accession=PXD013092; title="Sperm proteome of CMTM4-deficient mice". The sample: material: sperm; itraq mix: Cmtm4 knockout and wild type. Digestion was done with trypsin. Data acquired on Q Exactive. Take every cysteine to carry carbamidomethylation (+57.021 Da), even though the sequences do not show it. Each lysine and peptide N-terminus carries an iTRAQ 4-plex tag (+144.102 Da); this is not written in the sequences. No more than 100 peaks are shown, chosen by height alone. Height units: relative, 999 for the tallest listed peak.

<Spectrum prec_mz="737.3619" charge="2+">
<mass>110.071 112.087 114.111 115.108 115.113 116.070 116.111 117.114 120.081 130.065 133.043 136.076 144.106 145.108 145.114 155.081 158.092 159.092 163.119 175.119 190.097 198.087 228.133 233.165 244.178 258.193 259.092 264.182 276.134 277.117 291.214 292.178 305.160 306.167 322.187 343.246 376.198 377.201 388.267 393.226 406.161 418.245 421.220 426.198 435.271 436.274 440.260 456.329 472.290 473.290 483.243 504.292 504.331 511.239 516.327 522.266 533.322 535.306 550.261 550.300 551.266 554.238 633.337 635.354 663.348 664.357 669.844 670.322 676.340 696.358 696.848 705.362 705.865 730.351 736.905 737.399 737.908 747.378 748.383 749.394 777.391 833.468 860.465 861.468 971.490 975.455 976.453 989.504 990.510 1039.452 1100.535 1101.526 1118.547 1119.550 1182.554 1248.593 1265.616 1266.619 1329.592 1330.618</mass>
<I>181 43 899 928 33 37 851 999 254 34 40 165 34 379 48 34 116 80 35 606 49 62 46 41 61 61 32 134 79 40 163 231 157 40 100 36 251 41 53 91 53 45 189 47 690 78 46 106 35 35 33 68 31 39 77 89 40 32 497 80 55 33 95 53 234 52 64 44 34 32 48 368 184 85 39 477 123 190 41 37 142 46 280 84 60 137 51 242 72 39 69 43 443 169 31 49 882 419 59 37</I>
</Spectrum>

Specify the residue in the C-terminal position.
That is arginine (R).

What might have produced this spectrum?
FEELNM[+15.9949]DLFR
Assignment confidence: 99%

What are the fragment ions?
immonium R-NH3 = 112.09 | reporter ion = 114.11 | reporter ion = 115.11 | reporter ion = 115.11 | reporter ion = 116.11 | reporter ion = 117.11 | immonium F = 120.08 | tag ion = 145.11 | y(1)-NH3 = 158.09 | y(1) = 175.12 | a(1) = 264.18 | b(1) = 292.18 | y(2)-NH3 = 305.16 | y(2) = 322.19 | a(2) = 393.23 | y(3)-NH3 = 418.25 | b(2) = 421.22 | y(3) = 435.27 | y(3) isotope = 436.27 | a(3) = 522.27 | b(3) = 550.26 | y(4) = 550.30 | b(3) isotope = 551.27 | y(5)-CH4SO = 633.34 | a(4) = 635.35 | b(4) = 663.35 | b(4) isotope = 664.36 | p-CH4SO++ = 705.36 | p-CH4SO++ isotope = 705.87 | y(6)-CH4SO = 747.38 | y(6)-CH4SO isotope = 748.38 | a(5) = 749.39 | b(5) = 777.39 | y(7)-CH4SO = 860.47 | y(7)-CH4SO isotope = 861.47 | b(7)-CH4SO = 975.46 | b(7)-CH4SO isotope = 976.45 | y(8)-CH4SO = 989.50 | y(8)-CH4SO isotope = 990.51 | b(7) = 1039.45 | y(9)-CH4SO = 1118.55 | y(9)-CH4SO isotope = 1119.55 | y(9) = 1182.55

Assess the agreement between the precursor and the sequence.
The expected m/z is 737.3619, making the error +0.1 ppm.

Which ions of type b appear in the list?
b1, b2, b3, b4, b5 and b7.